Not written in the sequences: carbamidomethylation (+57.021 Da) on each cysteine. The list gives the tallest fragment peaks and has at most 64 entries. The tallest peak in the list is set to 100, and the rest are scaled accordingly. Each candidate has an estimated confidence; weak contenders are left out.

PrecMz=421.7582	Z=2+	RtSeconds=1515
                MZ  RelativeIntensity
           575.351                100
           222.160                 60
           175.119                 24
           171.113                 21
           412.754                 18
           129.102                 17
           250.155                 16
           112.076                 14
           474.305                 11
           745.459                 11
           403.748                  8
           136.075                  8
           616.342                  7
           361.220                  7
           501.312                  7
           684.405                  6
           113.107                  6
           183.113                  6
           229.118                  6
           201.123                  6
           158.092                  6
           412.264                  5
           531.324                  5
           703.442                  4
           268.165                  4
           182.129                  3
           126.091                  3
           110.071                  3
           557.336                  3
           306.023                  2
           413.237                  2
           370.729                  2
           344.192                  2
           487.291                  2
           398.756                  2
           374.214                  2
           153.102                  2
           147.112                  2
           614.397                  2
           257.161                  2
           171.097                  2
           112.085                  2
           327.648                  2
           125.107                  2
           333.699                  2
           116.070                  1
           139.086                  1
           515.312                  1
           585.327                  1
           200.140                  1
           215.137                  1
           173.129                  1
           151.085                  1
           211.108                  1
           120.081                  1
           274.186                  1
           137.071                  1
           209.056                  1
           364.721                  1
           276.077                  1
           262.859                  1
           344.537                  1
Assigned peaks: y1 = 175.12; y2 = 274.19; y3 = 361.22; y4 = 474.31; y5 = 575.35; y6 = 703.44; b2 = 268.17; y1-NH3 = 158.09; y2-NH3 = 257.16; y3-NH3 = 344.19; y5-H2O = 557.34; b2-H2O = 250.16; a1 = 112.08; p-H2O(2+) = 412.75; int. IS-CO = 173.13; int. IS-H2O = 183.11; int. IS = 201.12; int. TI = 215.14
Candidates:
- [Acetyl]-PKTISVR 99%
Mods: acetylation on the N-terminus
Molecular formula: C37H67N11O11
Theoretical neutral mass: 841.5022 Da
Precursor error: -0.4 ppm
Matched intensity: 51%
Source protein: Moesin (MSN, P26038)
Residues: 2-8
Organism: Homo sapiens
Observed mass: 841.502 Da
Residues whose order the peaks leave open: none

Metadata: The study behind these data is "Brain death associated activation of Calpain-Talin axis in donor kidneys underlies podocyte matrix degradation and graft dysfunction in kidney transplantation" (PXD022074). The sample was sourced from Homo sapiens. Sample conditions: run type: fraction series; material: kidney cortex biopsy, pooled; fraction: gel slice 10. The proteins had been digested by trypsin. The instrument used was Q Exactive HF.